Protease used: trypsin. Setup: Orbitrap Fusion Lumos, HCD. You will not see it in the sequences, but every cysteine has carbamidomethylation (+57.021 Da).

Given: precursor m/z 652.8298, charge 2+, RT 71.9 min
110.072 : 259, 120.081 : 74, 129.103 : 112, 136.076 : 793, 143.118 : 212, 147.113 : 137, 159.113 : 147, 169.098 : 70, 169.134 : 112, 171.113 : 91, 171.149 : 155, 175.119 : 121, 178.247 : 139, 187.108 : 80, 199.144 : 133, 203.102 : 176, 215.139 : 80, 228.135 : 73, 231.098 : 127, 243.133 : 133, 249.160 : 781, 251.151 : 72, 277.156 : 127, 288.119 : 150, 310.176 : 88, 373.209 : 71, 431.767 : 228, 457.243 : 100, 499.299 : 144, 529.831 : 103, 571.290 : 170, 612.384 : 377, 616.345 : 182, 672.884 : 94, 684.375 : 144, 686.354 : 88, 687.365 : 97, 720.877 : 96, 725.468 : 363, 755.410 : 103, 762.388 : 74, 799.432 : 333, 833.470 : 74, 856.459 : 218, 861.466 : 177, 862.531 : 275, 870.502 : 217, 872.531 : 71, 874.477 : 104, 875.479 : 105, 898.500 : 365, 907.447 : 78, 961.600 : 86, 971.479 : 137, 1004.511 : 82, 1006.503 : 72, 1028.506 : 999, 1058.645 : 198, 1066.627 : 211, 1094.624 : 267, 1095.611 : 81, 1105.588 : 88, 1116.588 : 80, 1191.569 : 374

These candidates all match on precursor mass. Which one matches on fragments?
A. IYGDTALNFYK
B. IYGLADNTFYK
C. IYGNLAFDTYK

A
How many b and y ions match? 11 for A, 7 for B and 6 for C.

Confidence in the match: near certain
Ions assigned: y1 147.113, y2 310.176, y3 457.243, y4 571.290, y5 684.375, y6 755.410, y7 856.459, y8 971.479, y9 1028.506, y10 1191.569, b2 277.156, y1-H2O 129.103, a2 249.160, int. DTA 288.119, F immonium 120.081, Y immonium 136.076
Probably mixed in: RLEELTGVPVHLIAVGPR, 3+, precursor 652.72. Ions: y1 175.119, y5 499.299, y6 612.384, y7 725.468, b7 799.432, y8 862.531, b8 898.500, y9 961.600, y10 1058.645, b10 1094.624